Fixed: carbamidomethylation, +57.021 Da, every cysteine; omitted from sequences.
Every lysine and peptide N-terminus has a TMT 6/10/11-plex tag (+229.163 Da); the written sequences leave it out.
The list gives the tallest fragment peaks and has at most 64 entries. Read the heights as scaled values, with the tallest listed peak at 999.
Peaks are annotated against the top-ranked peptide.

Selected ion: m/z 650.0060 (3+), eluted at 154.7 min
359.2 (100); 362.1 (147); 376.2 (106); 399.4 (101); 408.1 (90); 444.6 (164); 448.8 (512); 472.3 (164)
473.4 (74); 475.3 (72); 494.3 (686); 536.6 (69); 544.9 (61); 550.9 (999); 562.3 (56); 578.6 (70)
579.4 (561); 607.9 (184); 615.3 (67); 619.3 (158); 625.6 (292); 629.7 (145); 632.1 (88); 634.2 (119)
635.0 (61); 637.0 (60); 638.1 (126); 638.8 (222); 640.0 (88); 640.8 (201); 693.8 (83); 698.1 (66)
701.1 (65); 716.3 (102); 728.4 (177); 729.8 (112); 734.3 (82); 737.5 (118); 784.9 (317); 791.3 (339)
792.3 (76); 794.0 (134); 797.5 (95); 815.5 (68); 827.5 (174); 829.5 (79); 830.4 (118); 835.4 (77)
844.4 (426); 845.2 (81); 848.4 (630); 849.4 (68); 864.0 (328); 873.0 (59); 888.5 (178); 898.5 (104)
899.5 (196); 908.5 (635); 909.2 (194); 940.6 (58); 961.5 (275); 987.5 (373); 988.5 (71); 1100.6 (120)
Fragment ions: 362.1 y4, 475.3 y5 +L, 562.3 y6 +S, 619.3 y7 +G, 734.3 y8 +D, 791.3 y9 +G, 848.4 y10 +G, 961.5 y11 +I, 615.3 b4, 728.4 b5 +L, 888.5 b6 +C, 987.5 b7 +V, 494.3 b7^2, 1100.6 b8 +I, 550.9 b8^2, 579.4 b9^2 +G, 607.9 b10^2 +G, 693.8 b12^2 +DG, 737.5 b13^2 +S, 794.0 b14^2 +L, 844.4 b15^2 +T, 873.0 b16^2 +G, 908.5 b17^2 +A, 716.3 y8-H2O, 830.4 y10-H2O, 784.9 b14-H2O^2, 835.4 b15-H2O^2, 864.0 b16-H2O^2, 899.5 b17-H2O^2, 792.3 y9 iso1, 849.4 y10 iso1, 988.5 b7 iso1
Suggested sequence: GITNLCVIGGDGSLTGAN
Confidence: confident
Could also be: nothing close
Elemental formula: C78[13C]4H139N22[15N]O29S; Calculated mass: 1946.9934 Da; Precursor mass error: +1.4 ppm; Matched intensity: 66%; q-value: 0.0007; Cleavage: one end was not made by the enzyme

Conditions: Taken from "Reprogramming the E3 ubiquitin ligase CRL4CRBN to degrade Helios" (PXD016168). Biological source: Homo sapiens. Recorded for this sample: run type: fraction series; strain: Jurkat; material: cells; health: T-cell acute lymphoblastic leukemia cell line; time: 4 hours; tmt channels: vehicle (DMSO) x3, ALV1 1 µM, ALV2 1 µM; fraction: 5. The protein sample was treated with trypsin for digestion. Instrument: Orbitrap Fusion Lumos; fragmentation: CID. Expect fragment mass errors of up to 0.5 m/z.